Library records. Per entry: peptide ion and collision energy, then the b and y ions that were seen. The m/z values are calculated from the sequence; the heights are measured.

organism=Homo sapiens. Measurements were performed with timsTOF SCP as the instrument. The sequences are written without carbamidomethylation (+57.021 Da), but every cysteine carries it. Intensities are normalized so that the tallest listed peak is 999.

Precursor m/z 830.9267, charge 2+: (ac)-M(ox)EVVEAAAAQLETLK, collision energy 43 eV
319.096, 364 <b(2)> / 361.245, 461 <y(3)> / 418.164, 999 <b(3)>
490.287, 423 <y(4)> / 517.233, 619 <b(4)> / 603.371, 337 <y(5)>
646.275, 391 <b(5)> / 717.312, 320 <b(6)> / 731.430, 157 <y(6)>
788.349, 434 <b(7)> / 802.467, 510 <y(7)> / 859.387, 320 <b(8)>
873.504, 923 <y(8)> / 944.541, 602 <y(9)> / 1015.578, 228 <y(10)>
1144.621, 337 <y(11)> / 1243.689, 348 <y(12)>

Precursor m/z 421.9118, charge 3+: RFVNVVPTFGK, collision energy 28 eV
304.177, 450 <b(2)> / 351.203, 579 <y(3)> / 358.216, 559 <b(6)++>
403.245, 305 <b(3)> / 452.250, 350 <y(4)> / 517.288, 804 <b(4)>
549.303, 589 <y(5)> / 616.357, 999 <b(5)> / 648.372, 430 <y(6)>
715.425, 45 <b(6)>

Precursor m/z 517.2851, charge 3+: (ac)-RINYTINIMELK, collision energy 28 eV
345.682, 135 <b(5)++> / 402.224, 768 <b(6)++> / 426.246, 589 <b(3)>
430.749, 999 <y(7)++> / 581.308, 800 <b(9)++> / 619.826, 749 <y(10)++>
645.829, 698 <b(10)++> / 690.357, 563 <b(5)> / 702.371, 250 <b(11)++>
860.491, 435 <y(7)>

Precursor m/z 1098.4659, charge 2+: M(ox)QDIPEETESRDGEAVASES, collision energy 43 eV
276.101, 479 <b(2)> / 322.124, 276 <y(3)> / 391.128, 695 <b(3)>
393.162, 387 <y(4)> / 492.230, 239 <y(5)> / 504.212, 999 <b(4)>
563.267, 152 <y(6)> / 692.310, 97 <y(7)> / 730.308, 382 <b(6)>
749.331, 281 <y(8)> / 859.350, 433 <b(7)> / 960.398, 354 <b(8)>
1089.440, 442 <b(9)> / 1692.719, 368 <y(16)>

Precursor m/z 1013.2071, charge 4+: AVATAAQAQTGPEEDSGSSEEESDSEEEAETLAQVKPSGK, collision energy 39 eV
242.150, 993 <b(3)> / 343.198, 594 <b(4)> / 414.235, 372 <b(5)>
485.272, 640 <b(6)> / 516.314, 150 <y(5)> / 613.330, 561 <b(7)>
615.382, 59 <y(6)> / 684.367, 999 <b(8)> / 812.426, 405 <b(9)>
909.442, 699 <y(17)++> / 913.474, 411 <b(10)> / 952.958, 385 <y(18)++>
1017.479, 359 <y(19)++> / 1082.000, 418 <y(20)++> / 1146.522, 646 <y(21)++>
1262.064, 536 <y(24)++> / 1305.580, 392 <y(25)++> / 1325.633, 78 <b(14)>

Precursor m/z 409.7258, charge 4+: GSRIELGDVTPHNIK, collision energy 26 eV
272.148, 763 <b(5)++> / 301.162, 372 <b(3)> / 304.679, 645 <y(5)++>
355.203, 568 <y(6)++> / 374.240, 604 <y(3)> / 404.737, 618 <y(7)++>
414.246, 259 <b(4)> / 462.251, 468 <y(8)++> / 490.762, 486 <y(9)++>
511.299, 486 <y(4)> / 543.289, 595 <b(5)> / 563.299, 236 <b(11)++>
608.352, 999 <y(5)> / 656.373, 232 <b(6)> / 709.399, 577 <y(6)>
808.468, 431 <y(7)> / 828.421, 100 <b(8)>